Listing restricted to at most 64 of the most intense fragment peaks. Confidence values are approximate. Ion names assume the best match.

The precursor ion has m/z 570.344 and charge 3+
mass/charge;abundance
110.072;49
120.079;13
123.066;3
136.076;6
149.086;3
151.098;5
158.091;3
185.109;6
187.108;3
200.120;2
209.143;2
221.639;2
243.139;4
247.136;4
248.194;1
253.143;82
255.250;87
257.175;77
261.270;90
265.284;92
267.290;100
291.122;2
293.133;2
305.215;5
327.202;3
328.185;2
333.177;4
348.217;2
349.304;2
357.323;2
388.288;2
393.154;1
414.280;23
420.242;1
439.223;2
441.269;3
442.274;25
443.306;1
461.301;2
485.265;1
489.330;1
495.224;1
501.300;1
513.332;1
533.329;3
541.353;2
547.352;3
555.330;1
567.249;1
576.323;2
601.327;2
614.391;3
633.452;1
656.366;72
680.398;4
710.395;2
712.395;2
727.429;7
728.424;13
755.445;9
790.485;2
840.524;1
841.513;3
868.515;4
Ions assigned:
110.072 immonium H
136.076 immonium Y
221.639 b1^2
305.215 cleaved tag
328.185 DVL internal
414.280 a1
441.269 DVLI internal
442.274 b1
614.391 y2
656.366 b3
728.424 y3
755.445 b4
840.524 a5
841.513 y4
868.515 b5
Proposed peptide: (tmtpro)-HVDVLINK(tmtpro)Y
Certainty: near certain, 98%
Intensity explained: 26% | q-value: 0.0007 | Protein: Sterol carrier protein 2 (Scp2, G3GW11) | Residues: 143-151 | Protein's organism: Cricetulus griseus | Precursor neutral mass: 1708.010 Da | Cleavage: one end was not made by the enzyme

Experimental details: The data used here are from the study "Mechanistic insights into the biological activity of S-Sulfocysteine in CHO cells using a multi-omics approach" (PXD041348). Sample species: Cricetulus griseus. Sample details: run type: fraction series; strain: CHO-K1 GS; material: cells; extract: tryptic peptides, high pH reversed-phase fraction; fraction: fraction 3. Protein cleavage by trypsin. The peptides were measured on timsTOF Pro.